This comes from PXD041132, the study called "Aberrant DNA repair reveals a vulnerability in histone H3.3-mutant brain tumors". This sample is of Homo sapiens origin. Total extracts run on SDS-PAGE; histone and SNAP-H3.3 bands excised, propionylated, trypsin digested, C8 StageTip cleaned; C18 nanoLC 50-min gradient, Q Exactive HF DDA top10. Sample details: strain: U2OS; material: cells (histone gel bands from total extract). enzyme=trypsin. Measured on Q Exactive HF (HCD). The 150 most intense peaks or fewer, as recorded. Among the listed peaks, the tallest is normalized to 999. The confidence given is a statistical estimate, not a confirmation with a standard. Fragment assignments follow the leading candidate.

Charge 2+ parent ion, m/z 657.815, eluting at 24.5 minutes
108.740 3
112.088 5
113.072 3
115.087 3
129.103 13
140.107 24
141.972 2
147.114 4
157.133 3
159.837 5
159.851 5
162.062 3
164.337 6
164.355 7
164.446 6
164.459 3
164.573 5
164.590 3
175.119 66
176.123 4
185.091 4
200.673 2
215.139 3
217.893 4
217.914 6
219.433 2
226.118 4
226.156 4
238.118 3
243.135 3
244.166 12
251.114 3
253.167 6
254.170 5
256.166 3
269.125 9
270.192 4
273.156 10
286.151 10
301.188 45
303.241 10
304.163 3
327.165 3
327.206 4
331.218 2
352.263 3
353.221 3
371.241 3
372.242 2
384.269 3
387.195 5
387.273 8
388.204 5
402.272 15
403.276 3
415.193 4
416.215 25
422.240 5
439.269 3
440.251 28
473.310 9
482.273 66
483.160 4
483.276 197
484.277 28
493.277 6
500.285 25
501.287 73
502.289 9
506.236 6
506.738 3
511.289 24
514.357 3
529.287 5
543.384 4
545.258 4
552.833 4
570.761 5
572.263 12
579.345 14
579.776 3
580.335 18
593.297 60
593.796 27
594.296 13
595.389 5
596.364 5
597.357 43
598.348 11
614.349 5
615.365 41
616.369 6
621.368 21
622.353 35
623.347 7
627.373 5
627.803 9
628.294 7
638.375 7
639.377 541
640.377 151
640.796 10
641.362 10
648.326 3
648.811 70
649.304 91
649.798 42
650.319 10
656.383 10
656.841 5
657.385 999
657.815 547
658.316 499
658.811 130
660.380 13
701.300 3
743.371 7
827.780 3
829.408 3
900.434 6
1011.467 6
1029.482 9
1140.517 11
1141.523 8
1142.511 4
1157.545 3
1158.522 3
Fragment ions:
175.119,y1 +R
304.163,y2 +E
572.263,y4 +MH
701.300,y5 +E
829.408,y6 +K
900.434,y7 +A
1029.482,y8 +E
593.297,y9++ +R
286.151,b2 +ER
415.193,b3 +E
743.371,b6 +AKE
1011.467,b8 +MH
506.236,b8++
1140.517,b9 +E
570.761,b9++
269.125,b2-NH3
387.195,a3
648.811,precursor-H2O++
649.304,precursor-NH3++
657.815,precursor++
112.088,immonium R-NH3
176.123,y1 M+1
506.738,b8++ M+1
593.796,y9++ M+1
594.296,y9++ M+2
658.316,precursor++ M+1
1141.523,b9 M+1
Possible peptides: {"EREAKEMHER": 0.99}
Modifications: none
Molecular formula: C52H87N19O19S
Theoretical neutral mass: 1313.6146 Da
Backbone bonds with an ion: 8 of 9
Protein: DnaJ homolog subfamily C member 8 (DNAJC8, O75937)
Species: Homo sapiens
Measured neutral mass: 1313.615 Da
Residues whose order the peaks leave open: M7-H8